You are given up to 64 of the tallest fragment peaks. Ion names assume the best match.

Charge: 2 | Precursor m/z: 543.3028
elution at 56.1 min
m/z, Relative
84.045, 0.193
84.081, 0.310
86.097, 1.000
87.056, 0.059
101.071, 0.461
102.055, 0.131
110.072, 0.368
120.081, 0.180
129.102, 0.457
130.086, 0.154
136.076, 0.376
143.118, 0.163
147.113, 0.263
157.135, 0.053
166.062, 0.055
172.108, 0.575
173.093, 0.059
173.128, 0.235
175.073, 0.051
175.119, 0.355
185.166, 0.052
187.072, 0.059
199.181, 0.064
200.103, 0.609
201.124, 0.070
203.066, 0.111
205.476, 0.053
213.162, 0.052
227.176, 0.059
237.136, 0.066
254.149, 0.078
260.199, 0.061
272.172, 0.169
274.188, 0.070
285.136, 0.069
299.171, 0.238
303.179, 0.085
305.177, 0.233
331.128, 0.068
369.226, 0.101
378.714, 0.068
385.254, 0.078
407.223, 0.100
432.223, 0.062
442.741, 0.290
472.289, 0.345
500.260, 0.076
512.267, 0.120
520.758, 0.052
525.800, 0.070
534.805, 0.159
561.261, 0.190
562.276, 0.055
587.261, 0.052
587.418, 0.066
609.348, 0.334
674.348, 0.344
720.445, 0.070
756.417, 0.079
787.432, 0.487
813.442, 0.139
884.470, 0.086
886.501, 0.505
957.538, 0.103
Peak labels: y1 +R = 175.119, y3 +QE = 432.223, y4 +E = 561.261, y5 +L = 674.348, y6 +L = 787.432, y7 +V = 886.501, y8 +A = 957.538, b2 +(cam)-AA = 200.103, b3 +V = 299.171, a1 = 101.071, a2 = 172.108, internal VL-CO = 185.166, internal LL-CO = 199.181, internal VL = 213.162, internal LL = 227.176, imm(E-H2O) = 84.045, imm(L/I) = 86.097, imm(E) = 102.055
Top hit: (cam)-AAVLLEQER (0.85)
Chemical formula: C46H80N14O16
Calculated monoisotopic mass: 1084.5877 Da
Mass error: +3.1 ppm
Protein's organism: Homo sapiens
Neutral mass: 1084.591 Da
Order not shown by the fragments: Q7-E8

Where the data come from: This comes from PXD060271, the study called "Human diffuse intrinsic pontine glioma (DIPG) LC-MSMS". Taxonomy: Homo sapiens. Protease for the digest: trypsin. Fragmentation by HCD; spectra measured on Q Exactive HF.